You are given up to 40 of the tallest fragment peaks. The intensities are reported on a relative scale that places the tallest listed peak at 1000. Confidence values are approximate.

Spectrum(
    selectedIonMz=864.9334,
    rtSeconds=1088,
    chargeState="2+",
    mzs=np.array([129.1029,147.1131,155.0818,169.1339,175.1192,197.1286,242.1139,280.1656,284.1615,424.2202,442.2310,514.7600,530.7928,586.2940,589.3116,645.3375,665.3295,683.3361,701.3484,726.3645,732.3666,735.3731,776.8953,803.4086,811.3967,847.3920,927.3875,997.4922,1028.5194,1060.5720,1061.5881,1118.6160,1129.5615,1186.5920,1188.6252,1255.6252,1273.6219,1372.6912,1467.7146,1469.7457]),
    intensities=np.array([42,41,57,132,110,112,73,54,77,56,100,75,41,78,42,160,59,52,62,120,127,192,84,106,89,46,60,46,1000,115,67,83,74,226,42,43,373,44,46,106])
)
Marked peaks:
- 175.1192: y1
- 645.3375: y5
- 732.3666: y6
- 803.4086: y7
- 1028.5194: y9
- 514.7600: y9(2+)
- 1129.5615: y10
- 1186.5920: y11
- 1273.6219: y12
- 1372.6912: y13
- 1469.7457: y14
- 735.3731: y14(2+)
- 701.3484: b8
- 997.4922: b11
- 1255.6252: y12-H2O
- 726.3645: y14-H2O(2+)
- 776.8953: y15-H2O(2+)
- 242.1139: b3-H2O
- 683.3361: b8-H2O
- 169.1339: int. PV-CO
- 197.1286: int. PV
- 284.1615: int. PVS
- 442.2310: int. PVSGT
Suggested sequence: ASTPVSGTPQASPMIER (confidence 99%)
Modified residues: none | Formula: C72H121N21O26S | Error: +0.6 ppm | Share of listed intensity explained: 77% | Cleavages seen: 10 of 16 | Source protein: BAR/IMD domain-containing adapter protein 2-like 1 (BAIAP2L1, Q9UHR4) | Residues: 250-266

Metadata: Sample species: Homo sapiens. Conditions of this sample: run type: fraction series; strain: Hep3B; material: cells; health: hepatocellular carcinoma; method: Q Exactive, data-dependent LC-MS/MS; fraction: fraction 24. The method of fragmentation was HCD.